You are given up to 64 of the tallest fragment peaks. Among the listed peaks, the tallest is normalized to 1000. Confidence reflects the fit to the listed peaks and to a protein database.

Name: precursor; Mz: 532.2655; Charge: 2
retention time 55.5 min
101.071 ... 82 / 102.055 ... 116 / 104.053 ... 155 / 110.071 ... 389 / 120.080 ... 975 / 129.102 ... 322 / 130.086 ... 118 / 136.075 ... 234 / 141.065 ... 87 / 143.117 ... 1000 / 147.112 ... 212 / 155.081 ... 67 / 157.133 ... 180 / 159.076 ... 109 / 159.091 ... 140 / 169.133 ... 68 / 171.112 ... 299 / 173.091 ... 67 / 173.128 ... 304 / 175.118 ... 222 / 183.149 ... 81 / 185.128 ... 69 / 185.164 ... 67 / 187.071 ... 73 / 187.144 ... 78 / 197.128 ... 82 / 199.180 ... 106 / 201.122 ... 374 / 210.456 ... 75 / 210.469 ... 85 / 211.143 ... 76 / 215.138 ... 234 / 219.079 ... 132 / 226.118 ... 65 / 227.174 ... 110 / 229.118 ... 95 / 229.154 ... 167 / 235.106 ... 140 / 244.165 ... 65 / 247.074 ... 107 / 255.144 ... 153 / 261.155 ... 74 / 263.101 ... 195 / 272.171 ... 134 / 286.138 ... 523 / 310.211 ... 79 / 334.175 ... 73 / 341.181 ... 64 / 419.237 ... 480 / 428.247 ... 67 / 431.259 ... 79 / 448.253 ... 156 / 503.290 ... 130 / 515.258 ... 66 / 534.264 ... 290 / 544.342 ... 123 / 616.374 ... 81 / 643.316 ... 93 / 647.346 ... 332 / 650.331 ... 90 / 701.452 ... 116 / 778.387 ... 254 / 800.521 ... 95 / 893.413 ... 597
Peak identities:
104.053,imm. M
120.080,imm. F
143.117,a2
171.112,b2
175.118,y1
201.122,internal ID-CO
219.079,internal DM-CO
229.118,internal ID
235.106,internal DF-CO
247.074,internal DM
255.144,y2-NH3
263.101,internal DF
272.171,y2
286.138,b3
419.237,y3
534.264,y4
647.346,y5
778.387,y6
893.413,y7
Proposed sequence: GIDMIDFPR
Confidence: 0.99
Mods: none; Molecular formula: C47H74N12O14S; Mass error: -0.3 ppm; Explained intensity: 55%; Backbone bonds with an ion: 7 of 8; Order not fixed by the main ion series: G1-I2

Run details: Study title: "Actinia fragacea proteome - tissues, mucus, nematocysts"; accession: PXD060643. The sample was sourced from Actinia fragacea. Sample details: extract: SDT buffer protein extract, trypsin digest. Protease: trypsin. Setup: Q Exactive HF, HCD.